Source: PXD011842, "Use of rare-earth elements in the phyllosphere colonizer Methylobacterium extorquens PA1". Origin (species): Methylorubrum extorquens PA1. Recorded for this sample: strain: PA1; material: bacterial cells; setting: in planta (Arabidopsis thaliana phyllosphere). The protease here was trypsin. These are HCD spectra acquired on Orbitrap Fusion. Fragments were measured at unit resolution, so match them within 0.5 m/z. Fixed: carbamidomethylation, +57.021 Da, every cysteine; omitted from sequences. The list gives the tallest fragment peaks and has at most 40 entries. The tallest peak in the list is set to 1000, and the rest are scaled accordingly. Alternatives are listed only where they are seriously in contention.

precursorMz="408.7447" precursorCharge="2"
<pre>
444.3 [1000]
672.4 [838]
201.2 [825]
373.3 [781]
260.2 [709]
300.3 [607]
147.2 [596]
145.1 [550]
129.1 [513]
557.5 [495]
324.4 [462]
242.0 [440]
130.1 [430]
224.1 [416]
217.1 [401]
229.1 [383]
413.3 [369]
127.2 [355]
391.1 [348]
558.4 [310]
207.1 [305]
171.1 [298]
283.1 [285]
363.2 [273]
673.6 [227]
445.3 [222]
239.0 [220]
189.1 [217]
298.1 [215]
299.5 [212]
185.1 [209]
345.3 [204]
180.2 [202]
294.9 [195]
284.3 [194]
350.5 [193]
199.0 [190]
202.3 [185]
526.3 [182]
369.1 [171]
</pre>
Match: KDEALLK
Posterior probability: 70%
Precursor neutral mass: 815.475 Da
Peak assignments:
<pre>
444.3 [1000] <y4 or b4>
672.4 [838] <none>
201.2 [825] <none>
373.3 [781] <y3 or b3>
260.2 [709] <y2>
300.3 [607] <none>
147.2 [596] <y1>
145.1 [550] <none>
129.1 [513] <y1-H2O>
557.5 [495] <b5>
324.4 [462] <none>
242.0 [440] <none>
130.1 [430] <none>
224.1 [416] <none>
217.1 [401] <none>
229.1 [383] <none>
413.3 [369] <none>
127.2 [355] <none>
391.1 [348] <none>
558.4 [310] <none>
207.1 [305] <none>
171.1 [298] <none>
283.1 [285] <none>
363.2 [273] <none>
673.6 [227] <none>
445.3 [222] <none>
239.0 [220] <none>
189.1 [217] <none>
298.1 [215] <none>
299.5 [212] <none>
185.1 [209] <none>
345.3 [204] <a3>
180.2 [202] <none>
294.9 [195] <none>
284.3 [194] <none>
350.5 [193] <none>
199.0 [190] <none>
202.3 [185] <none>
526.3 [182] <none>
369.1 [171] <none>
</pre>